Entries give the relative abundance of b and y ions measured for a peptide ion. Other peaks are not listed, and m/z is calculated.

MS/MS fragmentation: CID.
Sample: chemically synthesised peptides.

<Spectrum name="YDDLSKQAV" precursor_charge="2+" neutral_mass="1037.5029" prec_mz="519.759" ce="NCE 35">
<mzs>189.123 223.142 279.098 317.182 323.200 380.714 394.124 425.701 438.227 445.277 461.219 507.209 532.309 594.241 645.393 722.336 760.420 850.394 875.447 921.431</mzs>
<intensities>0.148 0.005 0.439 0.100 0.001 0.016 0.426 0.073 0.092 0.300 1.000 0.396 0.816 0.251 0.257 0.179 0.801 0.451 0.118 0.689</intensities>
<label>"y2" "y4++" "b2" "y3" "y6++" "y7++" "b3" "b7++" "y8++" "y4" "b8++" "b4" "y5" "b5" "y6" "b6" "y7" "b7" "y8" "b8"</label>
</Spectrum>

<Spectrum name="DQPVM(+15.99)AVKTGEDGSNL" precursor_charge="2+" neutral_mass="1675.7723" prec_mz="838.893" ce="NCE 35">
<mzs>244.093 246.145 333.177 341.146 390.198 440.214 443.229 505.225 510.254 522.263 545.772 587.249 619.290 634.268 644.298 658.286 668.824 672.809 691.289 716.325 717.351 757.355 773.346 781.380 792.337 885.450 920.432 986.498 1019.500 1043.519 1090.537 1172.562 1237.573 1287.589 1336.641 1344.610 1431.642 1433.694 1545.685</mzs>
<intensities>0.008 0.005 0.004 0.007 0.012 0.023 0.002 0.028 0.001 0.002 0.001 0.032 0.007 0.010 0.007 0.033 0.002 0.012 0.048 0.022 1.000 0.202 0.160 0.057 0.121 0.028 0.268 0.044 0.063 0.014 0.086 0.058 0.086 0.042 0.009 0.014 0.042 0.083 0.001</intensities>
<label>"b2" "y2" "y3" "b3" "y4" "b4" "b8++" "y5" "y10++" "b10++" "y11++" "b5" "y12++" "y6" "b12++" "b6" "y13++" "b13++" "y7" "b14++" "y14++" "b7" "b15++" "y15++" "y8" "b8" "y9" "b9" "y10" "b10" "y11" "b11" "y12" "b12" "y13" "b13" "b14" "y14" "b15"</label>
</Spectrum>

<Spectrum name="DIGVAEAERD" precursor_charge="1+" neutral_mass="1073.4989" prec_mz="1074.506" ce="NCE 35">
<mzs>385.208 419.188 456.245 490.226 585.288 619.268 656.325 690.305 785.368 789.374 846.395 941.469 959.479</mzs>
<intensities>0.005 0.002 0.014 0.097 0.018 0.010 0.015 0.010 0.008 0.011 0.044 0.131 1.000</intensities>
<label>"b4" "y3" "b5" "y4" "b6" "y5" "b7" "y6" "b8" "y7" "y8" "b9" "y9"</label>
</Spectrum>

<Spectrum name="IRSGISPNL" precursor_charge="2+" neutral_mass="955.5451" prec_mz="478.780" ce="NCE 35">
<mzs>246.145 270.192 307.685 343.198 356.211 357.224 413.233 414.246 422.238 430.230 527.330 543.314 600.335 614.362 687.367 711.415 825.458 843.468</mzs>
<intensities>0.036 0.095 0.002 0.827 0.067 0.010 0.849 0.046 0.017 0.558 0.631 0.005 0.008 1.000 0.157 0.009 0.146 0.018</intensities>
<label>"y2" "b2" "b6++" "y3" "b7++" "b3" "b8++" "b4" "y8++" "y4" "b5" "y5" "y6" "b6" "y7" "b7" "b8" "y8"</label>
</Spectrum>

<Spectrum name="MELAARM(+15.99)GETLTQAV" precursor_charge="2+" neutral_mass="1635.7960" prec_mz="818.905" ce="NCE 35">
<mzs>261.090 317.182 374.174 410.196 418.230 438.707 445.212 503.228 516.249 531.314 553.752 561.285 610.294 632.322 632.361 660.818 672.350 688.864 724.847 753.385 760.366 818.425 876.407 965.461 1005.449 1106.497 1121.562 1192.599 1219.581 1263.636 1320.629 1376.720 1448.687 1505.763 1519.724</mzs>
<intensities>0.006 0.020 0.015 0.007 0.045 0.003 0.011 0.004 0.015 0.017 0.016 0.011 0.053 0.056 0.056 0.058 0.054 0.020 0.347 0.019 1.000 0.001 0.025 0.023 0.140 0.066 0.038 0.028 0.196 0.018 0.110 0.004 0.006 0.001 0.001</intensities>
<label>"b2" "y3" "b3" "b7++" "y4" "b8++" "b4" "b9++" "b5" "y5" "b10++" "y10++" "b11++" "y12++" "y6" "b12++" "b6" "y13++" "b13++" "y14++" "b14++" "y8" "b8" "y9" "b9" "b10" "y10" "y11" "b11" "y12" "b12" "y13" "b13" "y14" "b14"</label>
</Spectrum>

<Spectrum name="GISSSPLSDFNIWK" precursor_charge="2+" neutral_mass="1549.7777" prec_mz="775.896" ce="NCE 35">
<mzs>258.145 333.192 345.177 432.209 446.276 455.227 529.262 560.295 560.319 603.811 642.346 647.327 707.388 729.378 822.414 844.405 909.446 991.473 1022.531 1105.516 1119.583 1206.615 1218.600 1293.647 1380.679 1404.679</mzs>
<intensities>0.302 0.120 0.058 0.249 0.021 0.051 0.039 0.315 0.315 0.204 0.305 0.682 0.110 0.192 0.249 0.147 0.332 0.114 0.123 0.023 1.000 0.085 0.191 0.992 0.038 0.296</intensities>
<label>"b3" "y2" "b4" "b5" "y3" "y7++" "b6" "y9++" "y4" "y10++" "b7" "y11++" "y5" "b8" "y6" "b9" "y7" "b10" "y8" "b11" "y9" "y10" "b12" "y11" "y12" "b13"</label>
</Spectrum>

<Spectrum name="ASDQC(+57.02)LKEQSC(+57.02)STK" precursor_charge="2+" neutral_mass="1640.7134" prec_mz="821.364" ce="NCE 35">
<mzs>248.160 335.193 402.162 402.189 420.182 484.229 495.223 530.740 540.771 562.193 582.255 620.787 654.271 675.277 684.816 697.787 710.314 742.329 748.311 785.845 803.372 839.356 932.414 967.451 1060.473 1080.535 1147.505 1240.566 1307.536 1368.625 1394.568 1495.615</mzs>
<intensities>0.028 0.057 0.029 0.029 0.043 0.067 0.294 0.016 0.062 0.182 0.525 0.097 0.042 0.668 0.683 0.067 0.587 0.536 0.050 0.437 0.704 0.891 0.313 1.000 0.218 0.620 0.108 0.356 0.065 0.022 0.114 0.189</intensities>
<label>"y2" "y3" "b4" "b7++" "y7++" "y8++" "y4" "b9++" "y9++" "b5" "y5" "y10++" "b11++" "b6" "y11++" "b12++" "y6" "y12++" "b13++" "y13++" "b7" "y7" "b8" "y8" "b9" "y9" "b10" "y10" "b11" "y11" "b12" "b13"</label>
</Spectrum>

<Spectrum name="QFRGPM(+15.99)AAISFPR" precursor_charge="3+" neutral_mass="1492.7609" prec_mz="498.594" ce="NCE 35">
<mzs>175.119 210.124 216.621 245.132 253.640 272.172 276.134 293.658 310.182 345.700 367.176 381.219 402.695 419.240 432.235 438.213 489.257 506.272 538.271 609.824 611.805 619.356 660.332 683.358 690.393 733.345 761.430 804.382 875.419 908.466 988.503</mzs>
<intensities>0.023 0.006 0.007 0.011 0.032 0.111 0.013 0.008 0.127 0.024 0.062 0.020 0.103 0.282 0.037 0.609 0.262 1.000 0.130 0.118 0.014 0.913 0.039 0.074 0.140 0.018 0.098 0.025 0.078 0.002 0.005</intensities>
<label>"y1" "y3++" "b3++" "b4++" "y4++" "y2" "b2" "b5++" "y5++" "y6++" "b6++" "y7++" "b7++" "y3" "b3" "b8++" "b4" "y4" "b10++" "y11++" "b11++" "y5" "b12++" "y12++" "y6" "b6" "y7" "b7" "b8" "y8" "b9"</label>
</Spectrum>

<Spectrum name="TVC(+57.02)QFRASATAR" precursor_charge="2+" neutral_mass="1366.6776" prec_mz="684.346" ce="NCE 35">
<mzs>201.123 246.156 347.204 361.154 418.241 432.213 440.243 489.213 504.273 505.273 511.248 561.772 576.310 584.288 597.290 633.822 636.281 732.411 792.382 863.419 879.480 950.451 1007.538 1021.488 1122.536 1167.569 1193.573</mzs>
<intensities>0.025 0.082 0.069 0.082 0.134 0.030 0.089 0.027 0.147 0.287 0.018 0.036 1.000 0.233 0.042 0.160 0.071 0.022 0.246 0.341 0.059 0.095 0.017 0.239 0.208 0.038 0.543</intensities>
<label>"b2" "y2" "y3" "b3" "y4" "b7++" "y8++" "b4" "y9++" "y5" "b9++" "b10++" "y6" "y10++" "b11++" "y11++" "b5" "y7" "b6" "b7" "y8" "b8" "y9" "b9" "b10" "y10" "b11"</label>
</Spectrum>

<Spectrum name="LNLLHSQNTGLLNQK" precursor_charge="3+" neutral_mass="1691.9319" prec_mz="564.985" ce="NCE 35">
<mzs>228.134 251.653 275.171 296.184 308.195 336.706 341.218 387.229 389.214 403.730 444.251 460.751 502.298 508.280 511.275 539.786 551.796 591.361 596.328 615.382 620.326 652.870 672.404 676.868 678.393 709.891 733.410 773.452 790.431 806.452 887.495 920.495 1015.553 1021.543 1078.564 1102.585 1191.648 1418.775</mzs>
<intensities>0.202 0.020 0.011 0.010 0.013 0.017 0.083 0.073 0.270 0.032 0.039 0.106 0.821 0.034 0.344 0.148 0.054 0.055 0.224 0.188 0.080 0.084 0.580 0.340 0.069 0.037 1.000 0.129 0.231 0.058 0.079 0.044 0.003 0.011 0.030 0.011 0.012 0.003</intensities>
<label>"b2" "y4++" "y2" "b5++" "y5++" "y6++" "b3" "y7++" "y3" "b7++" "y8++" "b8++" "y4" "y9++" "b9++" "b10++" "y10++" "b5" "b11++" "y5" "y11++" "b12++" "y6" "y12++" "b6" "b13++" "y13++" "y7" "y14++" "b7" "y8" "b8" "y9" "b9" "b10" "y10" "b11" "b13"</label>
</Spectrum>

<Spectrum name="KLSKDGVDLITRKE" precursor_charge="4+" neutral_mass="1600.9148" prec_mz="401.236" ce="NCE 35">
<mzs>144.757 148.060 153.109 191.452 210.459 216.134 229.160 242.186 267.156 276.155 286.674 292.171 319.519 323.698 325.194 329.218 344.201 357.213 364.719 380.240 382.544 390.896 422.232 425.242 432.257 437.753 442.930 454.253 457.313 478.774 487.287 491.947 515.798 533.304 535.316 572.340 573.312 585.840 629.362 637.359 646.388 663.891 680.875 728.430 759.472 843.457 874.499 956.541 973.568 1030.589</mzs>
<intensities>0.002 0.021 0.001 0.001 0.001 0.015 0.015 0.011 0.031 0.008 0.054 0.001 0.001 0.036 0.008 0.011 0.003 0.003 0.057 0.305 0.030 0.022 0.071 0.025 0.013 0.126 0.014 0.260 0.035 0.073 0.057 1.000 0.177 0.191 0.025 0.007 0.127 0.002 0.007 0.037 0.035 0.024 0.046 0.008 0.004 0.001 0.003 0.001 0.001 0.001</intensities>
<label>"y3+++" "y1" "b4+++" "b5+++" "b6+++" "y5+++" "b4++" "b2" "y4++" "y2" "b5++" "y7+++" "b9+++" "y5++" "y8+++" "b3" "y9+++" "b10+++" "b7++" "y6++" "y10+++" "b11+++" "b8++" "y11+++" "y3" "y7++" "b12+++" "y12+++" "b4" "b9++" "y8++" "y13+++" "y9++" "y4" "b10++" "b5" "y10++" "b11++" "b6" "y11++" "y5" "b12++" "y12++" "b7" "y6" "b8" "y7" "b9" "y8" "y9"</label>
</Spectrum>